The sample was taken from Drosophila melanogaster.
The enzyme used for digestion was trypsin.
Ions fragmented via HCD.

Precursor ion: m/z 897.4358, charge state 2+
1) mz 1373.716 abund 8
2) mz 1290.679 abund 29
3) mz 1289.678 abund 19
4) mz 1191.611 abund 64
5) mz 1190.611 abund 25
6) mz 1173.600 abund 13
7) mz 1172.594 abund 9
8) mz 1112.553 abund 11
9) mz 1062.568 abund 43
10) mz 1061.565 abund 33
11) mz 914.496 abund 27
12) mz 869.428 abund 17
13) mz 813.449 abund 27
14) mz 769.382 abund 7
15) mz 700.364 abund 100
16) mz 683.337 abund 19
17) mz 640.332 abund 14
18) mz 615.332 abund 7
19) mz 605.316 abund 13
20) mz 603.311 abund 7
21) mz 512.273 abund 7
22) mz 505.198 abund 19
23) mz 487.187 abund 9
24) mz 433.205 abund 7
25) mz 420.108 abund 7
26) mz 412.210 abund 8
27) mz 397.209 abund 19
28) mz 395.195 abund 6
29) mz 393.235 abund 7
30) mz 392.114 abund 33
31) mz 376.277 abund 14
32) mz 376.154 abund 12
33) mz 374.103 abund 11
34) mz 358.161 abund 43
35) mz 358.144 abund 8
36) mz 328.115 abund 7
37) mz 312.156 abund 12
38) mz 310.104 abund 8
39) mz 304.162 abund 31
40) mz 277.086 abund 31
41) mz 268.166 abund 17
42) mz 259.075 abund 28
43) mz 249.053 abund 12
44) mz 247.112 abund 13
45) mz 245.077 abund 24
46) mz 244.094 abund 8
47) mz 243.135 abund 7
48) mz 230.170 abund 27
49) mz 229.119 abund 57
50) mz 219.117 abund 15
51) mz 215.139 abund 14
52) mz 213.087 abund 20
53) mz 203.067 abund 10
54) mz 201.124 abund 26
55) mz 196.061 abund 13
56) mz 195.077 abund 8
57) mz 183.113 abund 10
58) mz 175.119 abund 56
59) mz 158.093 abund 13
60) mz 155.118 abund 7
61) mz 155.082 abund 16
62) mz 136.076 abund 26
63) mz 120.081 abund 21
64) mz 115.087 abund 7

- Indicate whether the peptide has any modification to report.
  Yes, specifically oxidation on M4.

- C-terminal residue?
  Arginine, written R.

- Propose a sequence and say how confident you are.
  - LDEM[+15.9949]VEFTLPGLEER (prob. 99%)

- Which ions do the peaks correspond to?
  * 120.081 = imm(F)
* 155.082 = int(PG)
* 158.093 = y1-NH3
* 175.119 = y1
* 201.124 = a2
* 215.139 = int(TL)
* 219.117 = int(M[+15.9949]V-CO)
* 229.119 = b2
* 243.135 = int(LE)
* 245.077 = int(DE)
* 247.112 = int(M[+15.9949]V)
* 259.075 = int(EM[+15.9949]-H2O)
* 268.166 = int(LPG)
* 277.086 = int(EM[+15.9949])
* 304.162 = y2
* 358.144 = int(EM[+15.9949]V-H2O)
* 358.161 = b3
* 374.103 = int(DEM[+15.9949]-H2O)
* 376.154 = int(EM[+15.9949]V)
* 392.114 = int(DEM[+15.9949])
* 397.209 = int(PGLE)
* 433.205 = y3
* 487.187 = b4-H2O
* 505.198 = b4
* 603.311 = y5
* 683.337 = y6-NH3
* 700.364 = y6
* 813.449 = y7
* 914.496 = y8
* 1061.565 = y9
* 1062.568 = y9 M+1
* 1172.594 = y10-H2O
* 1173.600 = y10-H2O M+1
* 1190.611 = y10
* 1289.678 = y11
* 1290.679 = y11 M+1

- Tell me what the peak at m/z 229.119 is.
  m/z 229.119, ion b2, the first 2 residues (LD), charge 1+.

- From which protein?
  ATPase family AAA domain-containing protein 3A homolog (bor, Q9VEX6), residues 473 to 487.

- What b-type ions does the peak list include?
  b2, b3 and b4.

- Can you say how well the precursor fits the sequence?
  The m/z calculates to 897.4349, so the error is +1.0 ppm.